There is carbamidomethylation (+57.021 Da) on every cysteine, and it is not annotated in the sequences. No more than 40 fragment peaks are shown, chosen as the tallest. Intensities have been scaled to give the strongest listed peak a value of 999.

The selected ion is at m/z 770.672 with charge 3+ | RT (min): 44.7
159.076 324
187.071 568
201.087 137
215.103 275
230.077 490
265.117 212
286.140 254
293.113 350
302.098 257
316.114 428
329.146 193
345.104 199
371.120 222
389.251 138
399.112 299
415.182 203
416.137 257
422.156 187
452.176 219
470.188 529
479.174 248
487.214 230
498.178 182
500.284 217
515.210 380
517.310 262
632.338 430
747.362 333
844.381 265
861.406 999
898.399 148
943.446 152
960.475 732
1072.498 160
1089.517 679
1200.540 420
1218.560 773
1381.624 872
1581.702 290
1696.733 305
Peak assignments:
* 159.076 = a2
* 187.071 = b2
* 201.087 = AE internal
* 215.103 = VD internal
* 230.077 = DN internal
* 265.117 = EY-CO internal
* 286.140 = VDA internal
* 293.113 = EY internal
* 302.098 = b3
* 316.114 = DAE internal
* 329.146 = DNV internal
* 345.104 = DDN internal
* 389.251 = y3
* 399.112 = b4-NH3
* 415.182 = VDAE internal
* 416.137 = b4
* 422.156 = EYE internal
* 479.174 = DAEY internal
* 487.214 = a5
* 498.178 = b5-NH3
* 500.284 = y4-NH3
* 515.210 = b5
* 517.310 = y4
* 632.338 = y5
* 747.362 = y6
* 844.381 = y7-NH3
* 861.406 = y7
* 898.399 = y15++
* 943.446 = y8-NH3
* 960.475 = y8
* 1072.498 = y9-NH3
* 1089.517 = y9
* 1200.540 = y10-H2O
* 1218.560 = y10
* 1381.624 = y11
* 1581.702 = y13
* 1696.733 = y14
Best hit: ADDNVVDAEYEEVNDDQNKK (prob. 99%)
Modified residues: none
Elemental formula: C94H144N26O42
Calculated monoisotopic mass: 2308.9931 Da
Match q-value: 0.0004

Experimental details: Sample details: organism: Bacillus sp. Proteins were cut into peptides with trypsin.